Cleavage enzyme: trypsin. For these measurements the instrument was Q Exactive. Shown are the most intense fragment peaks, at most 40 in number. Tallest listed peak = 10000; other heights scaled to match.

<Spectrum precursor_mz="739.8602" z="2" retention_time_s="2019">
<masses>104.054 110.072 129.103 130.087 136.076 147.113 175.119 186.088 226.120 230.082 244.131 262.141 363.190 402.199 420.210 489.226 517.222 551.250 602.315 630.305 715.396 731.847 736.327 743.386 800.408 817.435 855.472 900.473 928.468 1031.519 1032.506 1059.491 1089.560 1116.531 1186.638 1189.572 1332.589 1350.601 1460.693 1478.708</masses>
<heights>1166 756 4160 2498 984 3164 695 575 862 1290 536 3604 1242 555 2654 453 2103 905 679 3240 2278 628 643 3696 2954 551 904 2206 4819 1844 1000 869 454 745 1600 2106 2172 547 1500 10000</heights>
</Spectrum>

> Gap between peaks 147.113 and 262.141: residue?
Measured gap 115.028 versus residue mass 115.027: a match to aspartate (D).

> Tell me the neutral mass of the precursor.
The expression (m/z − 1.00728) × 2 evaluates to 1477.706 Da.

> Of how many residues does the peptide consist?
It contains 13 residues.

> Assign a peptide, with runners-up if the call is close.
RAC[+57.0215]ELLGQMGTDK (99%)

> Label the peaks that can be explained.
1478.708 (p), 928.468 (b8), 129.103 (y1-18), 743.386 (b6), 262.141 (y2), 630.305 (b5), 147.113 (y1), 800.408 (b7), 420.210 (y4), 130.087 (y1-17), 715.396 (a6), 900.473 (a8), 1332.589 (b12), 517.222 (b4), 363.190 (y3), 104.054 (imm. M), 551.250 (y5), 1116.531 (b10), 736.327 (y7), 186.088 (internal-GQ), 402.199 (y4-18), 244.131 (y2-18), 489.226 (a4)

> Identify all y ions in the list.
y1, y2, y3, y4, y5 and y7.

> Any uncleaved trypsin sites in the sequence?
Total missed: 1 (after R1).

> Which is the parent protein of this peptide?
HEAT repeat domain-containing protein (HMPREF9195_01524, A0AA87NPX7, Treponema medium), residues 120 to 132.

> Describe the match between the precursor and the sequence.
The error is +2.8 ppm relative to the theoretical m/z of 739.8581.